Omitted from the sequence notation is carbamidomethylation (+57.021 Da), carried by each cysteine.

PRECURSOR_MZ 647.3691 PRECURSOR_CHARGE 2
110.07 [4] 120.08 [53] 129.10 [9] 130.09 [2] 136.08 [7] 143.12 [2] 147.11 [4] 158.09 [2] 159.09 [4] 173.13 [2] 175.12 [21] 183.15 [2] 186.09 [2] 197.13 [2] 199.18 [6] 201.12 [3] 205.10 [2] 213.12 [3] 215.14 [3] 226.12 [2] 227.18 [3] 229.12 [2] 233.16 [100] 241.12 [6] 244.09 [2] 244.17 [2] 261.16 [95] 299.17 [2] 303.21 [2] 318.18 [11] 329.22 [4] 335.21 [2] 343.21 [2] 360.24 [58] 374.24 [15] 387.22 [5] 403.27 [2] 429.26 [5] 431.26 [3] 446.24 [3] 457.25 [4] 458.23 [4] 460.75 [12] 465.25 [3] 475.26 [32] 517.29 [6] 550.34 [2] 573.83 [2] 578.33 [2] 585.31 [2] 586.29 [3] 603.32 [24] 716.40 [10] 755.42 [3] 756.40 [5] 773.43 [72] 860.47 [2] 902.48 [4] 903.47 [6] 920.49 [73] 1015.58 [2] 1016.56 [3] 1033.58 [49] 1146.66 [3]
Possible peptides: {"FLLFGIQDGKR": "70%", "FLLFGLQN(deam)GKR": "20%"}
Precursor neutral mass: 1292.724 Da
Ion assignments, assuming the first: a2 233.16 | b2 261.16 | y8 920.49 | y7 773.43 | y3 360.24 | Imm-F 120.08 | y9 1033.58 | y4 475.26 | y5 603.32 | y1 175.12 | b3 374.24 | y8(2+) 460.75 | internal LFG 318.18 | y6 716.40 | internal LL-28 199.18 | y9(2+) 517.29 | y8-17 903.47 | y7(2+) 387.22 | y7-17 756.40 | y4-18 457.25 | y4-17 458.23 | y8-18 902.48 | internal LL 227.18 | y9-17 1016.56 | y10 1146.66 | internal LLFG 431.26 | y5-17 586.29 | y7-18 755.42 | internal FGIQ 446.24 | internal FG 205.10 | y3-17 343.21 | internal QD 244.09 | y5-18 585.31 | y2 303.21 | y1-17 158.09 | internal GIQ 299.17 | y9-18 1015.58 | a5 550.34 | y10(2+) 573.83 | b5 578.33

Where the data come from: This sample is of Homo sapiens origin. Recorded for this sample: clinical group: histologically normal; time: adult; material: lung; extract: SDS-PAGE gel protein fractionation; method: gel fractionation, LTQ Orbitrap Elite; fraction: 03. Proteins were digested with trypsin. Fragmentation = HCD.